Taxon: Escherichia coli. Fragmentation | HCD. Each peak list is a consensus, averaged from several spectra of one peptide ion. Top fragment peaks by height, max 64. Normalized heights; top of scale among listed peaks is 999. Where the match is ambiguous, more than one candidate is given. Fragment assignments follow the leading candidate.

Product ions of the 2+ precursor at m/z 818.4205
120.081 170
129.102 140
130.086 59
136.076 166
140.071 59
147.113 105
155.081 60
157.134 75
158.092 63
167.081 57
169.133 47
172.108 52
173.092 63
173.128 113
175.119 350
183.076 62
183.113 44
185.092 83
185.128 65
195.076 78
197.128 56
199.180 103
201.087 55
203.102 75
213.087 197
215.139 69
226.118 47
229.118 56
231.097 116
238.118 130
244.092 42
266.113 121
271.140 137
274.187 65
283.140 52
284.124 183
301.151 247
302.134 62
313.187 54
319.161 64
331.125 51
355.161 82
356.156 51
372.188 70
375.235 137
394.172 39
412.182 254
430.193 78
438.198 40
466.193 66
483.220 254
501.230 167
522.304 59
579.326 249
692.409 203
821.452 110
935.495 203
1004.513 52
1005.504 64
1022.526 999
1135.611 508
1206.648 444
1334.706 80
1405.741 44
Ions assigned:
120.081	imm(F)
155.081	int(TA-H2O)
157.134	int(AI-CO)
158.092	y1-NH3
173.092	int(TA)
175.119	y1
185.128	int(AI)
203.102	a2
213.087	b2-H2O
231.097	b2
244.092	int(NE)
271.140	int(AQA)
274.187	y2
283.140	int(TAQ-H2O)
284.124	b3-H2O
301.151	int(TAQ)
302.134	b3
313.187	int(QAI)
331.125	int(SNE)
372.188	int(TAQA)
375.235	y3
412.182	b4-H2O
430.193	b4
483.220	b5-H2O
501.230	b5
522.304	y4
579.326	y5
692.409	y6
821.452	y7
935.495	y8
1004.513	y9-H2O
1005.504	y9-NH3
1022.526	y9
1135.611	y10
1206.648	y11
1334.706	y12
1405.741	y13
Likeliest peptide: ETAQAISNELGFTVR - 99%
PTMs: none
Formula: C70H114N20O25
Backbone bonds with an ion: 13 of 14
Protein: DNA-binding transcriptional repressor YiaJ (yiaJ, P37671)
Residues: 261-275
Species: Escherichia coli